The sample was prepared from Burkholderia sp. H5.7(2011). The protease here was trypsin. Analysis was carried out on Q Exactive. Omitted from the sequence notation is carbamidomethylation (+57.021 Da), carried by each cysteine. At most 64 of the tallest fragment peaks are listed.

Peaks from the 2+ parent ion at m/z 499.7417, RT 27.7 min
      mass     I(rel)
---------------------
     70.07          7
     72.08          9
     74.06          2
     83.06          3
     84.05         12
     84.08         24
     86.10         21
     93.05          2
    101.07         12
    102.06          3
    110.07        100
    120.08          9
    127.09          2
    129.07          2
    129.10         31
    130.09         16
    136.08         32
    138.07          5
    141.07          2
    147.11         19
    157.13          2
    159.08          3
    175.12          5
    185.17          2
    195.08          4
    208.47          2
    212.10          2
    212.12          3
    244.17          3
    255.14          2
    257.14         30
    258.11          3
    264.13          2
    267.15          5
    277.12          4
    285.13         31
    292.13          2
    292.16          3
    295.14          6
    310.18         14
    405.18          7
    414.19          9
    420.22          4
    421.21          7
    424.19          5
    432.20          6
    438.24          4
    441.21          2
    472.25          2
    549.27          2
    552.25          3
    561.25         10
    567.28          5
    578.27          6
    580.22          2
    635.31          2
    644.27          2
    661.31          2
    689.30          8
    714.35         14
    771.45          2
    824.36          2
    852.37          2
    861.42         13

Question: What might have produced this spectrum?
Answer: HFFEQYK [very strong]

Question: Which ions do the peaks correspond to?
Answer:
84.05 → imm(E-H2O)
84.08 → imm(K-NH3)
101.07 → imm(Q)
102.06 → imm(E)
110.07 → imm(H)
120.08 → imm(F)
129.10 → y1-H2O
130.09 → y1-NH3
136.08 → imm(Y)
147.11 → y1
257.14 → a2
258.11 → internal EQ
264.13 → internal QY-CO
267.15 → internal FF-CO
277.12 → internal FE
285.13 → b2
292.13 → internal QY
292.16 → y2-H2O
295.14 → internal FF
310.18 → y2
405.18 → internal FEQ
414.19 → b3-H2O
420.22 → y3-H2O
421.21 → y3-NH3
424.19 → internal FFE
432.20 → b3
438.24 → y3
549.27 → y4-H2O
552.25 → internal FFEQ
561.25 → b4
567.28 → y4
661.31 → a5
689.30 → b5
714.35 → y5
852.37 → b6
861.42 → y6

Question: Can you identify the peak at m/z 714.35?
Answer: The peak at m/z 714.35 is y5: the last 5 residues (FEQYK), charge 1+.

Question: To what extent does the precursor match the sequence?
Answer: The error is +3.1 ppm, given a calculated m/z of 499.7402.

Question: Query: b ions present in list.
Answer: b2, b3, b4, b5 and b6.